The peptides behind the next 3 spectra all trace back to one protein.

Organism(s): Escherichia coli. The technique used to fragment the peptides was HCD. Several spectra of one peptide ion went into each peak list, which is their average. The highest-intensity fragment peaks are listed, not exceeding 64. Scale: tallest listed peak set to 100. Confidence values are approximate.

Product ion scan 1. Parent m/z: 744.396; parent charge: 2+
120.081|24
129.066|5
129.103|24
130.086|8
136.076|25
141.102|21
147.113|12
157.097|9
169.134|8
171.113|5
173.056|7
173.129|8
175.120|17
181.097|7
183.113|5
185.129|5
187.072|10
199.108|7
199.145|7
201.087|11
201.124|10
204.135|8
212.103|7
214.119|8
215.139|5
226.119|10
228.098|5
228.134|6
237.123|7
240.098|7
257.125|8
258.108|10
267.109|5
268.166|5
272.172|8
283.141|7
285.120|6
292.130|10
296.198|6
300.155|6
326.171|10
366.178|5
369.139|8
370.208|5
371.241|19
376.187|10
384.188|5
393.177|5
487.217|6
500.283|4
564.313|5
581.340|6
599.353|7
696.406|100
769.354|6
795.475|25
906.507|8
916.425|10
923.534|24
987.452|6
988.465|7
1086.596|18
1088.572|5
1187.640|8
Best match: VGGSTYQVPVEVRP
Reliability: 99%
Labelled peaks: 129.103 is a2, 136.076 is Y immonium, 157.097 is b2, 214.119 is b3, 228.134 is QV internal, 272.172 is y2, 283.141 is b4-18, 292.130 is YQ internal, 296.198 is VPV internal, 326.171 is PVE internal, 371.241 is y3, 384.188 is b5-18, 393.177 is TYQ internal, 500.283 is y4, 581.340 is y5-18, 599.353 is y5, 696.406 is y6, 795.475 is y7, 906.507 is y8-17, 923.534 is y8, 1086.596 is y9, 1187.640 is y10

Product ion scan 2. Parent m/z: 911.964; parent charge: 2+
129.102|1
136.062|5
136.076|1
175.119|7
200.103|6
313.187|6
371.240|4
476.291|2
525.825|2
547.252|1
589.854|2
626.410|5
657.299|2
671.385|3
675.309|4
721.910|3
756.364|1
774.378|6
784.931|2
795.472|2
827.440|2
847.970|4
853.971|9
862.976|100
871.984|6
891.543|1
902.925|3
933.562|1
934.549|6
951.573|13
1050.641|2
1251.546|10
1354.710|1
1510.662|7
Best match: VGGS[Phospho]TYQVPVEVRPVR
Reliability: 90%
Other contenders: VGGST[Phospho]YQVPVEVRPVR, 5%
Positional isomers that this scan does not fully resolve.
Labelled peaks under the best match: 129.102 is a2, 136.076 is Y immonium, 175.119 is y1, 371.240 is y3, 476.291 is y8^2, 525.825 is y9^2, 547.252 is b6-98, 589.854 is y10^2, 626.410 is y5, 671.385 is y11^2, 675.309 is b7-98, 721.910 is y12^2, 774.378 is b8-98, 784.931 is y14-98^2, 862.976 is precursor-98^2, 933.562 is y8-18, 934.549 is y8-17, 951.573 is y8, 1050.641 is y9, 1354.710 is b13-98

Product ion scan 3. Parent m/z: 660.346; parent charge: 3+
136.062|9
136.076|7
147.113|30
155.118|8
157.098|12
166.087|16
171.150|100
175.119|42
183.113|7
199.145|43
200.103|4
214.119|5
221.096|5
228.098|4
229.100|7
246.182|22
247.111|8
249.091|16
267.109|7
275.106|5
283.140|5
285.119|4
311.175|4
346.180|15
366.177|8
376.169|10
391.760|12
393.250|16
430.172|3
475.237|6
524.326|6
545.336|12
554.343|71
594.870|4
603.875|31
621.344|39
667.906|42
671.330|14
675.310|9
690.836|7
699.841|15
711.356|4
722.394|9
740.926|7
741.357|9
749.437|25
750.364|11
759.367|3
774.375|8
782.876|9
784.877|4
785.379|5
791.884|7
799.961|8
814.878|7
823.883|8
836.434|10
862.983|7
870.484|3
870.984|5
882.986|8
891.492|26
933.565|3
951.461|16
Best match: VGGS[Phospho]TYQVPVEVRPVRR
Reliability: 90%
Other contenders: VGGST[Phospho]YQVPVEVRPVRR, 5%
Positional isomers that this scan does not fully resolve.
Labelled peaks under the best match: 136.076 is Y immonium, 157.098 is b2, 175.119 is y1, 214.119 is b3, 283.140 is b4-98, 391.760 is y6^2, 545.336 is y9-18^2, 554.343 is y9^2, 594.870 is y10-18^2, 603.875 is y10^2, 667.906 is y11^2, 675.310 is b7-98, 740.926 is y12-17^2, 749.437 is y12^2, 774.375 is b8-98, 799.961 is y13^2, 862.983 is y15-98^2, 891.492 is y16-98^2

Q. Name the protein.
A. Small ribosomal subunit protein uS7 (rpsG, P02359).

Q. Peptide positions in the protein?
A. VGGSTYQVPVEVRP (80-93), VGGSTYQVPVEVRPVR (80-95), VGGSTYQVPVEVRPVRR (80-96).

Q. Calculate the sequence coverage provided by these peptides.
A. 17 of 179 residues, which is 9%.